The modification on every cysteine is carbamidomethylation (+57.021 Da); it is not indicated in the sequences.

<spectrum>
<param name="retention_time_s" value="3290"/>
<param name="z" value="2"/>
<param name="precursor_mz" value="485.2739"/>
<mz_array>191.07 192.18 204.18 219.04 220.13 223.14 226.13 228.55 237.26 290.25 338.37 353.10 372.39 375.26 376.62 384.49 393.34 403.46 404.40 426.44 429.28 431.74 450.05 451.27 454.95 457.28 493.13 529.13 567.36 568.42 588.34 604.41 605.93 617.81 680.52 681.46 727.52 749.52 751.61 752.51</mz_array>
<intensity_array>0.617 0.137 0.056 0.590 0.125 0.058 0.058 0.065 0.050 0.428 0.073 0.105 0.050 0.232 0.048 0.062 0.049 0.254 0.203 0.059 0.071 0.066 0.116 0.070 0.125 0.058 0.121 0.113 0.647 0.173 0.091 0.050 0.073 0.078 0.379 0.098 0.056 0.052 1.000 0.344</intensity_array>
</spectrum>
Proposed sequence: AFAIYSLGK
Probability: 0.99
Modified residues: none | Share of listed intensity explained: 69% | Observed mass: 968.533 Da | Specificity: one end was not made by the enzyme | Residues whose order the peaks leave open: Y5-L7, G8-K9
Peak identities: 204.18 -> y2; 567.36 -> y5; 680.52 -> y6; 751.61 -> y7; 450.05 -> y8++; 219.04 -> b2; 290.25 -> b3; 403.46 -> b4; 191.07 -> a2; 375.26 -> a4; 568.42 -> y5 13C; 681.46 -> y6 13C; 752.51 -> y7 13C

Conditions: Sample origin: Sus scrofa domesticus. Sample conditions: strain: Pietrain; material: ejaculated spermatozoa; health: mature fertile; fraction: gel band 19; extract: SDS extraction, SDS-PAGE in-gel tryptic digest. Enzymatic digestion was performed using trypsin. Instrument: LTQ Orbitrap Velos (fragmentation by CID). Low-resolution MS/MS; allow 0.5 m/z on fragment masses.